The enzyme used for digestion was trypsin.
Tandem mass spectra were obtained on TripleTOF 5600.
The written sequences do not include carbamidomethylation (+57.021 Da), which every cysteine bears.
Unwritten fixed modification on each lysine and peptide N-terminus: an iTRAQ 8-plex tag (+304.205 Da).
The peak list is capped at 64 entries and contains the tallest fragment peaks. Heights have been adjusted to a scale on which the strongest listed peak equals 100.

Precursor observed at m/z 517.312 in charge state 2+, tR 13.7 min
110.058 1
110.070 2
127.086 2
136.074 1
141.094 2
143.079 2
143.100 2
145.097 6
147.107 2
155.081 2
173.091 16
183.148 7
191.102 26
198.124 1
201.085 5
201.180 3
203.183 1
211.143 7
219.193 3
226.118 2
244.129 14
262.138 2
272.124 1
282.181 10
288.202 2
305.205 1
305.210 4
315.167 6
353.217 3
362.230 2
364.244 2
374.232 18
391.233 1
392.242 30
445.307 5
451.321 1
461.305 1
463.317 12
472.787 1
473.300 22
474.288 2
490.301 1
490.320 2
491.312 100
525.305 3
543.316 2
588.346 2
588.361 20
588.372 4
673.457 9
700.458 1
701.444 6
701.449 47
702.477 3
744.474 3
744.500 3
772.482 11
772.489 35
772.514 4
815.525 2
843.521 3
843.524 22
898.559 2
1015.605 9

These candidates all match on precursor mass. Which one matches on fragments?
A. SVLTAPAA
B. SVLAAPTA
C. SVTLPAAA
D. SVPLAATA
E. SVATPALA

It's D: SVPLAATA.

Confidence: near certain, 99%
Ion assignments:
* 191.102 = y2
* 262.138 = y3
* 543.316 = y6
* 392.242 = b1
* 491.312 = b2
* 588.361 = b3
* 701.449 = b4
* 772.489 = b5
* 843.524 = b6
* 173.091 = y2-H2O
* 244.129 = y3-H2O
* 315.167 = y4-H2O
* 525.305 = y6-H2O
* 473.300 = b2-H2O
* 364.244 = a1
* 463.317 = a2
* 673.457 = a4
* 815.525 = a6
* 143.079 = int(AA)
* 183.148 = int(PL-CO)
* 211.143 = int(PL)
* 282.181 = int(PLA)
* 353.217 = int(PLAA)
* 305.210 = whole tag